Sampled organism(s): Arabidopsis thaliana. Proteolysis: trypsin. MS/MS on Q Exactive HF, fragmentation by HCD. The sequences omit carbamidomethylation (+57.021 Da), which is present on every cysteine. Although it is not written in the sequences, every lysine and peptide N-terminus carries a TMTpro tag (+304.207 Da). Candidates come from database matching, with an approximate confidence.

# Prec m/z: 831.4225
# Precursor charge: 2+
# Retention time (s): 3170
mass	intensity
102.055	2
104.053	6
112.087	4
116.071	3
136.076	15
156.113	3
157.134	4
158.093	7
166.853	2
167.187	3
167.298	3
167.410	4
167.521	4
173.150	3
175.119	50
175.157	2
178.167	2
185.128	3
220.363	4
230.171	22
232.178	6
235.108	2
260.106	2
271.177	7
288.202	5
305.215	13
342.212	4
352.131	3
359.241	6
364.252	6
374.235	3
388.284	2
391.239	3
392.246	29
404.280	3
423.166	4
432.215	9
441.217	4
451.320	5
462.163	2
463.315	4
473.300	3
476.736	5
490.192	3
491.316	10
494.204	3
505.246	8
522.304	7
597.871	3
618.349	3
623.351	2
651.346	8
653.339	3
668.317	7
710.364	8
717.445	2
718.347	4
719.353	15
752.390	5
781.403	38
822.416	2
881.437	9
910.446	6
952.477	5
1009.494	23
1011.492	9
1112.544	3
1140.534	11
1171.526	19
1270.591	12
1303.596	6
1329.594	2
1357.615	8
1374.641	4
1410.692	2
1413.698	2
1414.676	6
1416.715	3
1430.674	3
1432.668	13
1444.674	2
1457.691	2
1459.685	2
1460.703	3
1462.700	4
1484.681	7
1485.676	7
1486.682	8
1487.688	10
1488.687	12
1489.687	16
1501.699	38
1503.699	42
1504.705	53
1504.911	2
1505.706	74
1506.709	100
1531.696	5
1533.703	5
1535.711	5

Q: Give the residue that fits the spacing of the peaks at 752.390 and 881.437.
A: Taking the difference yields 129.047, in agreement with glutamate (E), residue mass 129.043.

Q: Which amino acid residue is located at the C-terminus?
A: Arginine (R).

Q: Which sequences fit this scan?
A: SVCTEAGMYAIR [confident, 99%]

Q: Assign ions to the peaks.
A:
175.119  y1
288.202  y2
359.241  y3
522.304  y4
653.339  y5
710.364  y6
781.403  y7
910.446  y8
1011.492  y9
1171.526  y10
1270.591  y11
392.246  b1
491.316  b2
651.346  b3
752.390  b4
881.437  b5
952.477  b6
1009.494  b7
1140.534  b8
1303.596  b9
1374.641  b10
158.093  y1-NH3
271.177  y2-NH3
342.212  y3-NH3
473.300  b2-H2O
364.252  a1
463.315  a2
623.351  a3
1112.544  a8
822.416  parent-H2O++
260.106  int(AGM)
352.131  int(GMY)
462.163  int(CTEA)
102.055  imm. E
104.053  imm. M
112.087  imm. R-NH3
136.076  imm. Y
305.215  cleaved tag

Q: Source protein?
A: 26S proteasome regulatory subunit 7 homolog A (RPT1A, Q9SSB5), residues 380 to 391.